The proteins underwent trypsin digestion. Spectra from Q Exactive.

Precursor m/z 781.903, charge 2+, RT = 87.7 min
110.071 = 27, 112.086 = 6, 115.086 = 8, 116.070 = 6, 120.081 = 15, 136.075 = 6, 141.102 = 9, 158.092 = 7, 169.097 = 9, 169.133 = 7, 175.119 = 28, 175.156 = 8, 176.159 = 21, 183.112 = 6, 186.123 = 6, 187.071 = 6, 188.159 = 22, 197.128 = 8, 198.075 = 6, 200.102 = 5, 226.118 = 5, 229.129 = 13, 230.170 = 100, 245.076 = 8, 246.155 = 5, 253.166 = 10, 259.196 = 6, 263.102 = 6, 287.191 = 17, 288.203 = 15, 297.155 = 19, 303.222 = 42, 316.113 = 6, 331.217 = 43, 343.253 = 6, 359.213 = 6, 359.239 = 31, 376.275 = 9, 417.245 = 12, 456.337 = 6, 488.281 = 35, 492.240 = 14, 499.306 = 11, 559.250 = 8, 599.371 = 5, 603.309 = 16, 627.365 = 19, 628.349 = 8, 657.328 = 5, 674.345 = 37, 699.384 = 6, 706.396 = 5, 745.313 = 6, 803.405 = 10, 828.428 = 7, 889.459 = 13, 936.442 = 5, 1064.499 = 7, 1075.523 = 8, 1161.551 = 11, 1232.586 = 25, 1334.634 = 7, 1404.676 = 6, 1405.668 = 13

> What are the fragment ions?
246.155 = y2 +RA; 359.239 = y3 +L; 488.281 = y4 +E; 603.309 = y5 +D; 674.345 = y6 +A; 936.442 = y8 +FD; 1064.499 = y9 +Q; 1232.586 = y11 +PA; 331.217 = b1 +[TMT6plex]-T; 499.306 = b3 +PA; 627.365 = b4 +Q; 889.459 = b6 +FD; 1075.523 = b8 +AD; 229.129 = y2-NH3; 303.222 = a1; 599.371 = a4; 297.155 = PAQ internal; 316.113 = ADE internal; 559.250 = PAQFD internal; 112.086 = imm R-NH3; 120.081 = imm F; 230.170 = intact tag

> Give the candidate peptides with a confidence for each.
[TMT6plex]-TPAQFDADELRA
Match confidence: 0.99

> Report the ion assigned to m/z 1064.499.
That peak, m/z 1064.499, is y9: the last 9 residues (QFDADELRA), charge 1+.

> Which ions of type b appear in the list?
b1, b3, b4, b6 and b8.

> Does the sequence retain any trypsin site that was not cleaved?
1 missed, following R11.

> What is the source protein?
Annexin A1 (ANXA1, P04083), residues 114 to 125.